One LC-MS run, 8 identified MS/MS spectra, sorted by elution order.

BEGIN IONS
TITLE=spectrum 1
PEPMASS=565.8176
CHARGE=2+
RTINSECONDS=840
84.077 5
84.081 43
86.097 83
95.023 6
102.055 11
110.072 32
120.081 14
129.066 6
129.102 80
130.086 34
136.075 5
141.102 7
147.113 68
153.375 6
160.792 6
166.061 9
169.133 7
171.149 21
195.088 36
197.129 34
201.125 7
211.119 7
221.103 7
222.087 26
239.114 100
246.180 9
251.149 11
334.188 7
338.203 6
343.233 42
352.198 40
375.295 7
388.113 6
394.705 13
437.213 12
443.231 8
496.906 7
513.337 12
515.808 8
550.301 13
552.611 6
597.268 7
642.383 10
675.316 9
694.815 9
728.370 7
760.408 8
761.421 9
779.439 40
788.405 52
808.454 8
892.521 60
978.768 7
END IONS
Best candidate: THLHEGLPVK - 99%
Share of listed intensity explained: 77%
Annotated peaks: 84.08: imm(K-NH3); 86.10: imm(L/I); 102.06: imm(E); 110.07: imm(H); 129.10: y1-H2O; 130.09: y1-NH3; 147.11: y1; 169.13: int(PV-CO); 197.13: int(PV); 211.12: a2; 221.10: b2-H2O; 239.11: b2; 246.18: y2; 251.15: int(HL); 334.19: b3-H2O; 343.23: y3; 352.20: b3; 394.71: b7++; 437.21: int(LHEG); 443.23: b8++; 513.34: y5; 642.38: y6; 675.32: b6; 760.41: a7; 761.42: y7-H2O; 779.44: y7; 788.41: b7; 892.52: y8

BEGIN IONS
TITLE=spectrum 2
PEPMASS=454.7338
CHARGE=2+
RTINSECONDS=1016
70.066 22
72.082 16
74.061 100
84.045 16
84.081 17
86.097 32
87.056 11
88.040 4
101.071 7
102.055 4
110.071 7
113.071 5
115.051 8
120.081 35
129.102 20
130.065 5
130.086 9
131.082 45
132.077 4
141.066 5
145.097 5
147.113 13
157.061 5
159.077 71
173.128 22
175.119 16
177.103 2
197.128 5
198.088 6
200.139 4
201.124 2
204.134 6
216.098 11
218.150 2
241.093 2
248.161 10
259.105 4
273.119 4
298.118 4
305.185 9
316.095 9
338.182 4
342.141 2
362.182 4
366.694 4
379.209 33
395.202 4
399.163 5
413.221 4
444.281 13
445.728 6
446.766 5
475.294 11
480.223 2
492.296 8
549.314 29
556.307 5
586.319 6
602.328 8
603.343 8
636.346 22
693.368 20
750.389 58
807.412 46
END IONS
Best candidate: TGGGSGIGFR - 99%
Share of listed intensity explained: 66%
Annotated peaks: 74.06: a1; 86.10: imm(L/I); 87.06: int(GG-CO); 115.05: int(GG); 120.08: imm(F); 131.08: a2; 141.07: b2-H2O; 159.08: b2; 175.12: y1; 198.09: b3-H2O; 216.10: b3; 259.11: int(GGGS); 273.12: b4; 338.18: y7-H2O++; 342.14: b5-H2O; 362.18: y3-NH3; 366.69: y8-H2O++; 379.21: y3; 395.20: y9-H2O++; 399.16: b6-H2O; 445.73: precursor-H2O++; 492.30: y4; 549.31: y5; 636.35: y6; 693.37: y7; 750.39: y8; 807.41: y9

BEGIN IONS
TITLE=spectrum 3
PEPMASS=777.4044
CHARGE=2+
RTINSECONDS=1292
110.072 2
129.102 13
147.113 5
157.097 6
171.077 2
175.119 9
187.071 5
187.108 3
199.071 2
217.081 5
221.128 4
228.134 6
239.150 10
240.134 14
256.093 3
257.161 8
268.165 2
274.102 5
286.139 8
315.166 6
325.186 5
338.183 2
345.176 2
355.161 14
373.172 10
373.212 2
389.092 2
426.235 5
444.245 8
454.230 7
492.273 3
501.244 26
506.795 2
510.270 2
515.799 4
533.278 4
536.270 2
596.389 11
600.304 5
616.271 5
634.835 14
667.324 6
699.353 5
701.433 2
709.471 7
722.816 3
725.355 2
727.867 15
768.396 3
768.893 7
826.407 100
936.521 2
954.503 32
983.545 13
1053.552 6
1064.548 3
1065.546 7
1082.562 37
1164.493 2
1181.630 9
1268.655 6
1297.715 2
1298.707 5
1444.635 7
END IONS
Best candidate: VGESVQKPLDYYR - 99%
Share of listed intensity explained: 72%
Annotated peaks: 129.10: a2; 157.10: b2; 175.12: y1; 187.07: int(GE); 187.11: int(SV); 199.07: int(ES-H2O); 217.08: int(ES); 228.13: int(VQ); 256.09: int(GES-H2O); 257.16: int(QK); 274.10: int(GES); 286.14: b3; 315.17: int(SVQ); 338.18: y2; 345.18: a4; 355.16: b4-H2O; 373.17: b4; 454.23: b5-H2O; 501.24: y3; 600.30: b6; 616.27: y4; 634.84: y10++; 699.35: y11++; 727.87: y12++; 768.40: precursor-H2O++; 768.89: precursor-NH3++; 826.41: y6; 954.50: y7; 1053.55: b10; 1064.55: y8-H2O; 1082.56: y8; 1181.63: y9; 1268.66: y10

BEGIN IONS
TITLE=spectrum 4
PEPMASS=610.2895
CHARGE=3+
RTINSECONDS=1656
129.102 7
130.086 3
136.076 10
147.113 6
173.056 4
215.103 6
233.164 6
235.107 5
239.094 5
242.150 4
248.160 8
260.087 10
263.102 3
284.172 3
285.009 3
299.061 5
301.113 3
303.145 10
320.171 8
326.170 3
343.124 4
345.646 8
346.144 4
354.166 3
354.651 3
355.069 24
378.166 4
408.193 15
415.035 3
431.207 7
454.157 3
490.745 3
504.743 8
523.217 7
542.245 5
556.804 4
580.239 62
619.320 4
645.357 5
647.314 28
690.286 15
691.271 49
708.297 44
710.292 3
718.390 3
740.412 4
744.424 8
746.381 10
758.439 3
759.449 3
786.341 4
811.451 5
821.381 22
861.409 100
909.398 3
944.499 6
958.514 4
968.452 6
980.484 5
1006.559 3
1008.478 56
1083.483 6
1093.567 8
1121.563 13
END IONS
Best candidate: YRPTEVDFLQGDC[Carbamidomethyl]TK - 99%
Share of listed intensity explained: 80%
Annotated peaks: 129.10: y1-H2O; 130.09: y1-NH3; 136.08: imm(Y); 147.11: y1; 173.06: int(GD); 215.10: int(VD); 235.11: int(DF-CO); 242.15: int(LQ); 248.16: y2; 263.10: int(DF); 301.11: int(QGD); 303.15: b2-NH3; 320.17: b2; 345.65: y6-H2O++; 354.65: y6++; 408.19: y3; 431.21: b7++; 504.74: b8++; 523.22: y4; 542.25: y9++; 580.24: y5; 619.32: a5; 647.31: b5; 690.29: y6-H2O; 691.27: y6-NH3; 708.30: y6; 718.39: a6; 746.38: b6; 821.38: y7; 861.41: b7; 968.45: y8; 980.48: a8; 1008.48: b8; 1083.48: y9; 1093.57: a9; 1121.56: b9

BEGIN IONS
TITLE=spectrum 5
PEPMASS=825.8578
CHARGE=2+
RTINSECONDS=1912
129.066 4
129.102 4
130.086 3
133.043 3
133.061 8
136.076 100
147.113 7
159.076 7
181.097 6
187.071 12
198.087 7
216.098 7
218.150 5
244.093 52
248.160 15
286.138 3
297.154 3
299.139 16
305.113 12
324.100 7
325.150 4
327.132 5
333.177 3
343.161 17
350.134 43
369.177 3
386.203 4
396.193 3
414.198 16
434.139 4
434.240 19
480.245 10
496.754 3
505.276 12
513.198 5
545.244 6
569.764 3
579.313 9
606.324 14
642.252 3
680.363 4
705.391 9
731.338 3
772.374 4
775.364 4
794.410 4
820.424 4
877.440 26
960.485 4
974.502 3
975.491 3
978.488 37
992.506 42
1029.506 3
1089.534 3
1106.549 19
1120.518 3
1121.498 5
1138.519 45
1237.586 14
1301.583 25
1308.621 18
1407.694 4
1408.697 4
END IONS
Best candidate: DAYYC[Carbamidomethyl]TGDVTAWTK - 99%
Share of listed intensity explained: 57%
Annotated peaks: 129.10: y1-H2O; 130.09: y1-NH3; 133.04: imm(C(cam)); 136.08: imm(Y); 147.11: y1; 159.08: a2; 187.07: b2; 248.16: y2; 299.14: int(YY-CO); 324.10: int(YC[Carbamidomethyl]); 327.13: int(YY); 350.13: b3; 434.24: y3; 505.28: y4; 513.20: b4; 569.76: y10++; 606.32: y5; 705.39: y6; 820.42: y7; 877.44: y8; 960.49: y9-H2O; 978.49: y9; 1120.52: y10-H2O; 1121.50: y10-NH3; 1138.52: y10; 1301.58: y11

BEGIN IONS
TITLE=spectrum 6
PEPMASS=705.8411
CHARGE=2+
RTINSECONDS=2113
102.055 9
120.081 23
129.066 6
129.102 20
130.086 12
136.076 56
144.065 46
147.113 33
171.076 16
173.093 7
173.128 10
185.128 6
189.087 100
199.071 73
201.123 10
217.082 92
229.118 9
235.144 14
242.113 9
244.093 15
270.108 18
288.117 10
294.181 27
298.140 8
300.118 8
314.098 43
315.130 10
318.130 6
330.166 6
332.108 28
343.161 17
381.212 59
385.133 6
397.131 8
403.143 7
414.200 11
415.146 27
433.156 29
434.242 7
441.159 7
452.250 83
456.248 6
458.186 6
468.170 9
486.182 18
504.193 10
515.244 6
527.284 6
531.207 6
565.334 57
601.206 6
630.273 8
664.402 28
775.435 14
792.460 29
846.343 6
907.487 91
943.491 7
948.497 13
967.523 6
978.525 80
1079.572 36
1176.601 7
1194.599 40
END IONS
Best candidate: DTDTADQVIASFK - 99%
Share of listed intensity explained: 80%
Annotated peaks: 120.08: imm(F); 129.10: y1-H2O; 130.09: y1-NH3; 147.11: y1; 173.09: int(TA); 185.13: int(IA); 189.09: a2; 199.07: b2-H2O; 217.08: b2; 244.09: int(DQ); 270.11: int(DTA-H2O); 288.12: int(DTA); 294.18: y2; 300.12: int(TDT-H2O); 314.10: b3-H2O; 315.13: int(ADQ); 318.13: int(TDT); 332.11: b3; 343.16: int(DQV); 381.21: y3; 403.14: int(DTAD); 414.20: int(ADQV); 415.15: b4-H2O; 433.16: b4; 434.24: y4-H2O; 452.25: y4; 456.25: int(DQVI); 486.18: b5-H2O; 504.19: b5; 565.33: y5; 601.21: b6-H2O; 664.40: y6; 775.44: y7-NH3; 792.46: y7; 846.34: b8; 907.49: y8; 978.53: y9; 1079.57: y10; 1194.60: y11

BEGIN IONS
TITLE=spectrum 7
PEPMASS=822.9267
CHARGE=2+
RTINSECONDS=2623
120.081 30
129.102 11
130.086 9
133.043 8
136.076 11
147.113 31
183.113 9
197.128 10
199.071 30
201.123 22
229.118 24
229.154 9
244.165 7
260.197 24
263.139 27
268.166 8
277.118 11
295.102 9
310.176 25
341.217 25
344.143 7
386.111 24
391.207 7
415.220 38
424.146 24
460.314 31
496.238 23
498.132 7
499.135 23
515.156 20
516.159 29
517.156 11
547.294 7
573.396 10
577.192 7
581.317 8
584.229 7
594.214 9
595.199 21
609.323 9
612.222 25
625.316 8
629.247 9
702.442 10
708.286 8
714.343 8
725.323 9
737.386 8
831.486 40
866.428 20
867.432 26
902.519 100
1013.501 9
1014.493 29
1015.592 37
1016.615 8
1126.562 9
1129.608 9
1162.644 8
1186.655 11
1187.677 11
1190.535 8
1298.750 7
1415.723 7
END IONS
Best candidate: LDDNGNIAEELSILK isolated at M+1 - 90%
Share of listed intensity explained: 38%
Annotated peaks: 129.10: y1-H2O; 130.09: y1-NH3; 147.11: y1; 201.12: a2; 229.12: b2; 260.20: y2; 344.14: b3; 460.31: y4; 573.40: y5; 612.22: b6-NH3; 629.25: b6; 702.44: y6; 725.32: b7-NH3; 831.49: y7; 902.52: y8; 1015.59: y9; 1186.66: y11; 1415.72: y13

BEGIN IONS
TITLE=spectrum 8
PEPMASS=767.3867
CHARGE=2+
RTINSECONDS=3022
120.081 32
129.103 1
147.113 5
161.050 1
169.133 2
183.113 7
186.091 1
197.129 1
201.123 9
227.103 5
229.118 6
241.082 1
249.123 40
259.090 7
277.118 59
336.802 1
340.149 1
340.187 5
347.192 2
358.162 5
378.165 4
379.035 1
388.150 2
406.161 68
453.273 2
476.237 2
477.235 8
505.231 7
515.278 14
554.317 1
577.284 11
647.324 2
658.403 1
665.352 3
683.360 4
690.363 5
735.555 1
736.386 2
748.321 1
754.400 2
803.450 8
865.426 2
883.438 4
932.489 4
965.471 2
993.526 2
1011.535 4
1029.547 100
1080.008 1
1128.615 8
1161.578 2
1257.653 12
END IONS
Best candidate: FEEVPELLTEAEK - 99%
Share of listed intensity explained: 91%
Annotated peaks: 120.08: imm(F); 129.10: y1-H2O; 147.11: y1; 169.13: int(VP-CO); 197.13: int(VP); 201.12: int(EV-CO); 227.10: int(PE); 229.12: int(EV); 249.12: a2; 277.12: b2; 340.15: int(EEV-H2O); 340.19: int(PEL); 347.19: y3; 358.16: int(EEV); 378.17: a3; 388.15: b3-H2O; 406.16: b3; 453.27: int(PELL); 476.24: y4; 477.24: a4; 505.23: b4; 515.28: y9++; 554.32: int(PELLT); 577.28: y5; 683.36: int(PELLTE); 690.36: y6; 803.45: y7; 932.49: y8; 1011.54: y9-H2O; 1029.55: y9; 1128.62: y10; 1257.65: y11

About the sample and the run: The sample material stems from Homo sapiens. Sample details: run type: fraction series; strain: Hep3B; material: cells; health: hepatocellular carcinoma; method: Q Exactive, data-dependent LC-MS/MS; fraction: fraction 2. Acquired with HCD fragmentation.